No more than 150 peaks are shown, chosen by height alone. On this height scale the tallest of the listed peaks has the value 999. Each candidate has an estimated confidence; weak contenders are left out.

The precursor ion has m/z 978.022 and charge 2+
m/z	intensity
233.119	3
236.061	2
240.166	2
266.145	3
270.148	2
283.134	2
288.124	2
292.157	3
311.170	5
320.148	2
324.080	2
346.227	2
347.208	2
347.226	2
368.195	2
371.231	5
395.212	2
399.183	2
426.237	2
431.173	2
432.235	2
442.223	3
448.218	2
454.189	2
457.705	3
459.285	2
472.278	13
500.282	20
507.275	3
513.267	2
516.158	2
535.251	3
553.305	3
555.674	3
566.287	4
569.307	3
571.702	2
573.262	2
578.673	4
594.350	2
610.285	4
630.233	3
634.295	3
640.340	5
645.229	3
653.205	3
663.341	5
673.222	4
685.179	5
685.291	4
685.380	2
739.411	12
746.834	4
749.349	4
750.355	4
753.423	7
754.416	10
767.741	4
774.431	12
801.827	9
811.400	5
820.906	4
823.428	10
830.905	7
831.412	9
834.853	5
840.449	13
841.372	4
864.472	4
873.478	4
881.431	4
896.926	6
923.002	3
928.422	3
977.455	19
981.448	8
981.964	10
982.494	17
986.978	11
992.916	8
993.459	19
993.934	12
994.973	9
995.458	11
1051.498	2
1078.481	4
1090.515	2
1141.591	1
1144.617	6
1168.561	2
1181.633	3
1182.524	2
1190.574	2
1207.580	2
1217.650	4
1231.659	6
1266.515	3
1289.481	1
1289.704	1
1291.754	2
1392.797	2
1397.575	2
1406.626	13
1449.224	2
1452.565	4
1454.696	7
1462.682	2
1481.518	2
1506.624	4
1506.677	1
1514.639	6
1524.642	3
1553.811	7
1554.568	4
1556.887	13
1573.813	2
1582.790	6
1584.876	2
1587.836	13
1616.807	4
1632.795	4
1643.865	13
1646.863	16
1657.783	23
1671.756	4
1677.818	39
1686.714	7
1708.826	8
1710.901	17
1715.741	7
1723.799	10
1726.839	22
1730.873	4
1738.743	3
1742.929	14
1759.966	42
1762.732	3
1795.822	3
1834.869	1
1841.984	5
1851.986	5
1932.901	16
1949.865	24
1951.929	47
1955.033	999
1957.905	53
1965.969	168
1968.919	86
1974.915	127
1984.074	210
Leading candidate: NPVGPPTPAAGTGVPAAPGAAGK (60%)
Measured neutral mass: 1954.029 Da
Ion assignments:
1955.03,prec
500.28,y6
1587.84,y19
739.41,y9
663.34,b7
311.17,b3
448.22,b5-NH3
368.20,b4

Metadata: The sample originates from Mus musculus. The enzyme used for digestion was trypsin. Instrument used: timsTOF Pro 2. Peaks come from MaxQuant's processed lists, in which most multiply charged fragments are given as 1+.